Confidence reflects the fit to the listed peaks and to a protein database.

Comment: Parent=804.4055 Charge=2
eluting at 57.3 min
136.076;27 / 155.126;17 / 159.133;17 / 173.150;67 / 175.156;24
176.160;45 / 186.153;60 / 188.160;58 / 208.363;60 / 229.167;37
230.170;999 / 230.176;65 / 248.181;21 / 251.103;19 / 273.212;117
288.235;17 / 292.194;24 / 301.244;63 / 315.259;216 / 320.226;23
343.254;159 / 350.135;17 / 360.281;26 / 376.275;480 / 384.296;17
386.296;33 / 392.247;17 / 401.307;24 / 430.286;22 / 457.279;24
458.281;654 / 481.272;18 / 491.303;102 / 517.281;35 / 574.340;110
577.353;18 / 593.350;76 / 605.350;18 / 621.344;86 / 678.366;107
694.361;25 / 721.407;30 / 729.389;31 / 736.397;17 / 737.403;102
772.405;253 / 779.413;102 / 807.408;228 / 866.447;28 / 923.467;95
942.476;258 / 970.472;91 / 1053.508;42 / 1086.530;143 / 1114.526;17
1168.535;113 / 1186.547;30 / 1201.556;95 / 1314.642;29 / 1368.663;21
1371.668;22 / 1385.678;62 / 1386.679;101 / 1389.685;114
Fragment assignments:
* 136.076 = immonium Y
* 230.170 = whole tag
* 315.259 = a1
* 343.254 = b1
* 350.135 = int YGE
* 376.275 = y1
* 430.286 = a2
* 458.281 = b2
* 491.303 = y2
* 574.340 = y3-CH4SO
* 593.350 = a3
* 621.344 = b3
* 678.366 = b4
* 737.403 = y4-CH4SO
* 772.405 = prec-CH4SO 2+
* 779.413 = a5
* 807.408 = b5
* 866.447 = y5-CH4SO
* 923.467 = y6-CH4SO
* 942.476 = a6
* 970.472 = b6
* 1053.508 = b7-CH4SO
* 1086.530 = y7-CH4SO
* 1168.535 = b8-CH4SO
* 1201.556 = y8-CH4SO
Ranking:
#1 [TMT6plex]-IDYGEYM[Oxidation]DK[TMT6plex], very high
PTMs: a TMT 6/10/11-plex tag on the N-terminus, oxidation on M7 and a TMT 6/10/11-plex tag on K9
Molecular formula: C66[13C]8H112N12[15N]2O23S
Theoretical neutral mass: 1606.7955 Da
Explained intensity: 76%
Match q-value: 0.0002
Residues the ladder does not order: none

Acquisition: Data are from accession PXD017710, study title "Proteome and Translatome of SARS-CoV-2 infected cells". Species sampled: Homo sapiens. Sample details: run type: fraction series; material: cells; fraction: 3. Proteins were proteolysed with trypsin. Acquisition: HCD on Q Exactive HF.